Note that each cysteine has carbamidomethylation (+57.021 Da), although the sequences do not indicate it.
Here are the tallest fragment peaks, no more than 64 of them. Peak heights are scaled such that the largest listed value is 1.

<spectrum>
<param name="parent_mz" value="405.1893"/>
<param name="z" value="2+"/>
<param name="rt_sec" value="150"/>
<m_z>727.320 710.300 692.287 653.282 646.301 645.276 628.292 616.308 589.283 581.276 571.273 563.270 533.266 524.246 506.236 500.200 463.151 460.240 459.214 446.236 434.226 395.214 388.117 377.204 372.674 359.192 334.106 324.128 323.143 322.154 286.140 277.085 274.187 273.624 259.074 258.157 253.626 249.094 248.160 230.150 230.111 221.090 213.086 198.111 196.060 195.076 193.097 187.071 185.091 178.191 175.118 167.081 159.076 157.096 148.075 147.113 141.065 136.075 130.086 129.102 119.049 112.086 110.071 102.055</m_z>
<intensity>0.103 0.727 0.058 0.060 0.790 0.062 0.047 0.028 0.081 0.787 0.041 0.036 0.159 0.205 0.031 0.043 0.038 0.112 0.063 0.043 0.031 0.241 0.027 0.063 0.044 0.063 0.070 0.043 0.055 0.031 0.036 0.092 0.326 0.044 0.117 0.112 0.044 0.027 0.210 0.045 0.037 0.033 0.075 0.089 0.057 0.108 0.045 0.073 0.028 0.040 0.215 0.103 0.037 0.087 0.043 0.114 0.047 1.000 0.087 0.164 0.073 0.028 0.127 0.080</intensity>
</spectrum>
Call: VGEM(+15.99)ETK, 0.99
Modified residues: oxidation on M4; Precursor error: +0.5 ppm; Intensity explained: 39%
Peaks accounted for:
y6-CH4SO 646.301
y6 710.300
y2 248.160
y4 524.246
a2 129.102
y1 147.113
y4-CH4SO 460.240
b2 157.096
y1-NH3 130.086
y5-CH4SO 589.283
immonium E 102.055
int(GEM(+15.99)) 334.106
y3-H2O 359.192
y3 377.204
y5 653.282
y6-H2O 692.287
y2-H2O 230.150
int(GEM(+15.99)E) 463.151
b3 286.140
y4-H2O 506.236

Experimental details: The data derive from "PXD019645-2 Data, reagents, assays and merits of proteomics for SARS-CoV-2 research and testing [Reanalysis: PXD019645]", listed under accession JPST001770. Protease for the digest: trypsin. Mass spectrometer used: Orbitrap Fusion Lumos.